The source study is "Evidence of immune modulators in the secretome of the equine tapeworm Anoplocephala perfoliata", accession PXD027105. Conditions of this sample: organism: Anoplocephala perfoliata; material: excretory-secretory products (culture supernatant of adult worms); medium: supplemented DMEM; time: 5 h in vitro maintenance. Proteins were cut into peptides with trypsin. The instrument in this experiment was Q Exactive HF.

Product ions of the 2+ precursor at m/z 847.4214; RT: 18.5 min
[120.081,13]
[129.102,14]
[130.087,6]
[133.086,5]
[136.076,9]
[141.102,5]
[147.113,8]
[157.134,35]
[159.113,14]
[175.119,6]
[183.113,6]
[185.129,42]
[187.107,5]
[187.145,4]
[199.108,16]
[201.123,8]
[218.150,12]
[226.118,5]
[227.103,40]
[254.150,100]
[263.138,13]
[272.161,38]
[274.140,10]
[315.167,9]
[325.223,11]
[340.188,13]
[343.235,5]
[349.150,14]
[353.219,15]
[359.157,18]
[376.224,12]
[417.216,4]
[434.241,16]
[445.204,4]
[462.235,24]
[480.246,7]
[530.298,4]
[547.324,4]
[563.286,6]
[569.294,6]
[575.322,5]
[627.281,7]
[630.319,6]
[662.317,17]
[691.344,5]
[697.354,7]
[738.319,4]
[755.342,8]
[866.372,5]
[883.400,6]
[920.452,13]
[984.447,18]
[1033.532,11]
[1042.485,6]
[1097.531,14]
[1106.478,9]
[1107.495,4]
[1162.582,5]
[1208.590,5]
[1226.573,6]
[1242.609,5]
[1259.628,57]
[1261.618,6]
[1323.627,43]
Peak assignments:
* 147.11 = y1 +K
* 218.15 = y2 +A
* 480.25 = y4 +FD
* 627.28 = y5 +M(ox)
* 755.34 = y6 +Q
* 883.40 = y7 +Q
* 984.45 = y8 +T
* 1097.53 = y9 +L
* 1226.57 = y10 +E
* 1323.63 = y11 +P
* 662.32 = y11^2
* 272.16 = b3 +AVT
* 129.10 = y1-H2O
* 130.09 = y1-NH3
* 201.12 = y2-NH3
* 315.17 = y3-H2O
* 462.24 = y4-H2O
* 563.29 = y5-CH4SO
* 691.34 = y6-CH4SO
* 738.32 = y6-NH3
* 866.37 = y7-NH3
* 920.45 = y8-CH4SO
* 1033.53 = y9-CH4SO
* 1162.58 = y10-CH4SO
* 1259.63 = y11-CH4SO
* 630.32 = y11-CH4SO^2
* 254.15 = b3-H2O
* 353.22 = b4-H2O
* 199.11 = int PE-CO
* 227.10 = int PE
* 340.19 = int PEL
* 569.29 = int PELTQ
* 697.35 = int PELTQQ
* 120.08 = imm. F
Ranking:
1. AVTVPELTQQM(ox)FDAK (0.90)
Modifications: oxidation on M11
Formula: C74H120N18O25S
Theoretical neutral mass: 1692.8393 Da
Observed mass: 1692.828 Da
Order taken from the database: A1-T3, F12-D13